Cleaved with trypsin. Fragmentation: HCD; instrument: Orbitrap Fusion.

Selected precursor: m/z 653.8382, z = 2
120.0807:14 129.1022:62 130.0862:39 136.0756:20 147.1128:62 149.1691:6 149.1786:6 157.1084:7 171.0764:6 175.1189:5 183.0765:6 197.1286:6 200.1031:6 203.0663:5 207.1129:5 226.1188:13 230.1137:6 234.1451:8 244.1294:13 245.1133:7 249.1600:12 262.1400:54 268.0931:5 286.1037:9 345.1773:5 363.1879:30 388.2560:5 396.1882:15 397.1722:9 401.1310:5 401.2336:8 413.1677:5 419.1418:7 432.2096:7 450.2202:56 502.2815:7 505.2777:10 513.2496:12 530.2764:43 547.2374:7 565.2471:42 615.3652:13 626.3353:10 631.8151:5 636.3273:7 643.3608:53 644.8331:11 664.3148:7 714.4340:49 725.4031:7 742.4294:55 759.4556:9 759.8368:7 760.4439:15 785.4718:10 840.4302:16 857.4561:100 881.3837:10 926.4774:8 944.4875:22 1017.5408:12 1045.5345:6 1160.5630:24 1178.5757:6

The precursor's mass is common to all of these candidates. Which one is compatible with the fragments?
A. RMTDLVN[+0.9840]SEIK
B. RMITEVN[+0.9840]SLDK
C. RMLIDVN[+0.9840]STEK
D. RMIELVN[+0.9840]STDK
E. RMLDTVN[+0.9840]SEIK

Candidate D: RMIELVN[+0.9840]STDK.

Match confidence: 99%
Ions assigned: y1 +K at 147.1128 | y2 +D at 262.1400 | y3 +T at 363.1879 | y4 +S at 450.2202 | y5 +N[+0.9840] at 565.2471 | y6 +V at 664.3148 | b3 +RMI at 401.2336 | b4 +E at 530.2764 | b5 +L at 643.3608 | b6 +V at 742.4294 | b7 +N[+0.9840] at 857.4561 | b8 +S at 944.4875 | b9 +T at 1045.5345 | b10 +D at 1160.5630 | y1-H2O at 129.1022 | y1-NH3 at 130.0862 | y2-H2O at 244.1294 | y2-NH3 at 245.1133 | y3-H2O at 345.1773 | y4-H2O at 432.2096 | y5-H2O at 547.2374 | b4-NH3 at 513.2496 | b5-NH3 at 626.3353 | b6-NH3 at 725.4031 | b7-NH3 at 840.4302 | b8-H2O at 926.4774 | a4 at 502.2815 | a5 at 615.3652 | a6 at 714.4340 | a9 at 1017.5408 | p-H2O 2+ at 644.8331 | int. N[+0.9840]S at 203.0663 | int. N[+0.9840]STD at 419.1418